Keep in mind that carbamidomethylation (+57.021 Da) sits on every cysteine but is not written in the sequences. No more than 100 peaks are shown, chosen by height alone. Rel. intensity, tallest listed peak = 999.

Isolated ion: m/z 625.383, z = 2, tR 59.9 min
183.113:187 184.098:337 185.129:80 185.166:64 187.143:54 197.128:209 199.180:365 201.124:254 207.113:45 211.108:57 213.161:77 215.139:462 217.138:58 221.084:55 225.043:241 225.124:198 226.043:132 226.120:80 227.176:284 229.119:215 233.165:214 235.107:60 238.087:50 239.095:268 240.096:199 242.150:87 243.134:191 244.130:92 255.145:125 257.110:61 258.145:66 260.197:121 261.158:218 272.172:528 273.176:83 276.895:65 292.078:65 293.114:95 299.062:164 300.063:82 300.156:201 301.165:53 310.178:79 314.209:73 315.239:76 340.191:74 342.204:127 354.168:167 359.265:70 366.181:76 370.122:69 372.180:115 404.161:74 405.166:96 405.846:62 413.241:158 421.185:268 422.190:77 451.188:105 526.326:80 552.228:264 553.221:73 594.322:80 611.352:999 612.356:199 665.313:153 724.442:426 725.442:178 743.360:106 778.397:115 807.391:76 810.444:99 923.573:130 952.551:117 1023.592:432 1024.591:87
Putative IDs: {"ILAK[Succinyl]LPIEPR": "90%"}
Modified residues: succinylation on K4 | Explained intensity: 35% | Bonds covered: 5 of 9 | Source protein: ATP-dependent RNA helicase A (DHX9, Q08211) | Position in protein: 854-863 | Protein's organism: Homo sapiens | Observed mass: 1248.751 Da
Labelled peaks: 199.18 is a2, 227.18 is b2, 255.15 is y2-17, 272.17 is y2, 273.18 is y2 isotope, 340.19 is int(PIE), 413.24 is int(LAK[Succinyl]), 526.33 is b4, 594.32 is y5-17, 611.35 is y5, 612.36 is y5 isotope, 724.44 is y6, 725.44 is y6 isotope, 952.55 is y7, 1023.59 is y8, 1024.59 is y8 isotope

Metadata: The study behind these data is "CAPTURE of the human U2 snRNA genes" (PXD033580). Sample from Homo sapiens. Digestion was done with trypsin. Spectra were recorded on Q Exactive using HCD fragmentation.